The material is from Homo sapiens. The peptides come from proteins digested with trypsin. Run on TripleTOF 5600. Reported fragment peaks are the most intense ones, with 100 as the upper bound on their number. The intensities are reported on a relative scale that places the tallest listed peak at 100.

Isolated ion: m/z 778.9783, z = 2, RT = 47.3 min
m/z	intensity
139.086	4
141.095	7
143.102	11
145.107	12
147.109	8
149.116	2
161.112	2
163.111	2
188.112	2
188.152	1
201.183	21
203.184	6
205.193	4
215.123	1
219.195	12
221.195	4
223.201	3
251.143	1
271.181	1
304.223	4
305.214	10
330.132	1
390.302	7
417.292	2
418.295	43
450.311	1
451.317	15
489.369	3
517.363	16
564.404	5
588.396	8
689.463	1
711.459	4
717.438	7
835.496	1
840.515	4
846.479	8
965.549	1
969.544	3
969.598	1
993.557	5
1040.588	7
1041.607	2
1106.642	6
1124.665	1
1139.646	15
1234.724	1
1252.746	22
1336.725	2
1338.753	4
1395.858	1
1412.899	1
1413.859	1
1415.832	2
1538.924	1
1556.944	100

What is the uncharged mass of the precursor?
1555.942 Da, found by subtracting 1.00728 from the m/z and multiplying the difference by 2.

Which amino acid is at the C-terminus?
Residue: lysine (K).

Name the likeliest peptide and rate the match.
(+304.21)-IVAEEFLK(+304.21) (confidence 0.99)

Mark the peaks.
[(390.302, "a(1)"), (418.295, "b(1)"), (451.317, "y(1)"), (489.369, "a(2)"), (517.363, "b(2)"), (564.404, "y(2)"), (588.396, "b(3)"), (711.459, "y(3)"), (717.438, "b(4)"), (840.515, "y(4)"), (846.479, "b(5)"), (969.544, "y(5)"), (993.557, "b(6)"), (1040.588, "y(6)"), (1106.642, "b(7)"), (1139.646, "y(7)"), (1556.944, "precursor")]

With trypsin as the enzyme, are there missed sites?
Zero missed sites.

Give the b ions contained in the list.
b1, b2, b3, b4, b5, b6 and b7.

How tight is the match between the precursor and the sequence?
Theory gives m/z 778.9790; the error is then -0.9 ppm.